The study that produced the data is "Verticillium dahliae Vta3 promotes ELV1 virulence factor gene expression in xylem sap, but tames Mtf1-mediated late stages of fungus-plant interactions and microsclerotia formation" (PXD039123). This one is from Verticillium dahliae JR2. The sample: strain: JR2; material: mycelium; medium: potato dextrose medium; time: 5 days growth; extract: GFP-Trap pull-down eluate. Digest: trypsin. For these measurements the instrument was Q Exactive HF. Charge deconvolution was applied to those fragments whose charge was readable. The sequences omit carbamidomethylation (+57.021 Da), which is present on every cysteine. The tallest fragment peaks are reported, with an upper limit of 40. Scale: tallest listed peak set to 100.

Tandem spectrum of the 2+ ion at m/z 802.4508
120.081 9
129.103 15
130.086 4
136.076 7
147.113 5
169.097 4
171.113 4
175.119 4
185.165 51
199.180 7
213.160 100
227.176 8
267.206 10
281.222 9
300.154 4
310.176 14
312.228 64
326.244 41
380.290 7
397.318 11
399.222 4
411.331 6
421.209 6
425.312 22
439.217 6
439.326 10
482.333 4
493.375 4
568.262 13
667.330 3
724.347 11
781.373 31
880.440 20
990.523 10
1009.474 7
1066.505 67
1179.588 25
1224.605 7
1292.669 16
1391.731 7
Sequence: VLVLLGEVGGVEEYK (confident, 99%)
Precursor error: +0.1 ppm
Share of listed intensity explained: 89%
Bond coverage: 13 of 14
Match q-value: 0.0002
Protein: ATP citrate synthase (BJF96_g365, A0A2J8D2Y1)
Position in protein: 254-268
Neutral mass: 1602.887 Da
Explained peaks: 129.103 y1-H2O, 130.086 y1-NH3, 136.076 imm(Y), 147.113 y1, 171.113 internal LG, 185.165 a2, 199.180 internal LL-CO, 213.160 b2, 227.176 internal LL, 300.154 internal LGE, 310.176 y2, 312.228 b3, 326.244 internal LVL, 397.318 a4, 399.222 internal LGEV, 421.209 y3-H2O, 425.312 b4, 439.217 y3, 439.326 internal LVLL, 568.262 y4, 667.330 y5, 724.347 y6, 781.373 y7, 880.440 y8, 1009.474 y9, 1066.505 y10, 1179.588 y11, 1292.669 y12, 1391.731 y13